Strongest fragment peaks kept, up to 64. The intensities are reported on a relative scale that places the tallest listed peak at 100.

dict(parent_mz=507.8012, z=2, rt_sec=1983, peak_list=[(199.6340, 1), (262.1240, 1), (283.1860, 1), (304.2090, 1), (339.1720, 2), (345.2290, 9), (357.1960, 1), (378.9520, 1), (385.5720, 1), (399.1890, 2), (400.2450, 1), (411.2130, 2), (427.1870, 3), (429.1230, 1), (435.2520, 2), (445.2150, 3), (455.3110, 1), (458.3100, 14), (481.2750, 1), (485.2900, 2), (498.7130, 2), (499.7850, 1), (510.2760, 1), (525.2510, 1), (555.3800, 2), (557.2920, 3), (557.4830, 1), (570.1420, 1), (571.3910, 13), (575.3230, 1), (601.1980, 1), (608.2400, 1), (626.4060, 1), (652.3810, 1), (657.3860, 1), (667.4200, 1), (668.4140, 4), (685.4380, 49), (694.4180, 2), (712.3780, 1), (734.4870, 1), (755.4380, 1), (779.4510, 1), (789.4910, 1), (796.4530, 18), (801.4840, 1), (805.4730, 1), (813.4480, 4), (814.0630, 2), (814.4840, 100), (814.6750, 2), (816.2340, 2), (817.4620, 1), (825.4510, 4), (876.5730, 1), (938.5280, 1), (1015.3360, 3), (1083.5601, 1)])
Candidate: SIENLLGLR
Chance of being right: 99%
Competing matches: none found
Bonds covered: 5 of 8 | From protein: Uncharacterized protein (L914_20406, W2M6W3) | Residues: 263-271 | Organism: Phytophthora nicotianae | Order taken from the database: S1-I2, G7-R9
Interpreted peaks:
y3+	345.23
b4-NH3+	427.19
y4+	458.31
b5+	557.29
y5+	571.39
y6-NH3+	668.41
y6+	685.44
y7-H2O+	796.45
y7+	814.48

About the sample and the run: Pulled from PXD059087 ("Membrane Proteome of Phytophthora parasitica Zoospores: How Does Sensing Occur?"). The biological source of the sample is Phytophthora nicotianae. Sample details: material: zoospore flagella membrane fraction; time: zoospore stage; medium: V8 liquid medium, then 2% water agar for 7 days, zoospores released in water; extract: membrane-enriched (Mem-PER), SDS-PAGE gel band in-gel tryptic digest. Digestion: trypsin. Instrument = timsTOF Pro.